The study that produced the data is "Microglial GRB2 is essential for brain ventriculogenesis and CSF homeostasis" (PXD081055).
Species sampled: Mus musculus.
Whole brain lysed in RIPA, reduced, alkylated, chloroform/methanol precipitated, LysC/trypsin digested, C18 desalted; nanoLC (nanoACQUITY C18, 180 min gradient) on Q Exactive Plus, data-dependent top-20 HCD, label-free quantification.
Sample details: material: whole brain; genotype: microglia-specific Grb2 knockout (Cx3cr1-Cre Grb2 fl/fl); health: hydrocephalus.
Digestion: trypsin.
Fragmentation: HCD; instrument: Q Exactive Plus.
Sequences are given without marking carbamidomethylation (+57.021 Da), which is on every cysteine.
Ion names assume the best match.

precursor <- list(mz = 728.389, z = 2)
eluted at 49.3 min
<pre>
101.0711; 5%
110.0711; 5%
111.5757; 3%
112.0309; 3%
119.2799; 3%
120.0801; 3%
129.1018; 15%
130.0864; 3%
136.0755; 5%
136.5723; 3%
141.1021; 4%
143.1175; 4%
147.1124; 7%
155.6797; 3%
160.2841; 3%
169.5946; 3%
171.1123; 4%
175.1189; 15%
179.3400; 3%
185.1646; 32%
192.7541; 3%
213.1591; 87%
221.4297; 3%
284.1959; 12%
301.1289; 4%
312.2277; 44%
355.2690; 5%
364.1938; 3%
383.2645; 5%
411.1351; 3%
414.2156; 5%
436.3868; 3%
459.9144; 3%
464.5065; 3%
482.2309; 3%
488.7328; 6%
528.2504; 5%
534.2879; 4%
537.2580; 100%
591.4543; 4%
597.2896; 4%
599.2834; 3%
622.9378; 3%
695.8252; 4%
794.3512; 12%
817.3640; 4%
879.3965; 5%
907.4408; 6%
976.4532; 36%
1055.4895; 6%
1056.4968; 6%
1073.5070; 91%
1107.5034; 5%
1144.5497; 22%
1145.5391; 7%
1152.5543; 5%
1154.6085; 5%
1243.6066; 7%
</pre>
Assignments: 129.1018 is y(1)-H2O, 130.0864 is y(1)-NH3, 143.1175 is internal VA-CO, 147.1124 is y(1), 171.1123 is internal VA, 185.1646 is a(2), 213.1591 is b(2), 284.1959 is internal LVA, 312.2277 is b(3), 355.2690 is a(4), 383.2645 is b(4), 488.7328 is y(9)++, 528.2504 is y(10)-H2O++, 534.2879 is y(5), 537.2580 is y(10)++, 879.3965 is y(8), 976.4532 is y(9), 1055.4895 is y(10)-H2O, 1056.4968 is y(10)-H2O isotope, 1073.5070 is y(10), 1144.5497 is y(11), 1243.6066 is y(12)
Candidate sequences:
* VLVAPPSEEANTTK [0.99]
Modified residues: none; Monoisotopic mass: 1454.7617 Da; Intensity explained: 76%; Backbone bonds with an ion: 7 of 13; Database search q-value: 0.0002; Source protein: Excitatory amino acid transporter 2 (Slc1a2, P43006); Protein positions: 195-208; Protein's organism: Mus musculus; Precursor neutral mass: 1454.763 Da; Stretches of unproven order: V1-L2, S7-E9, A10-T13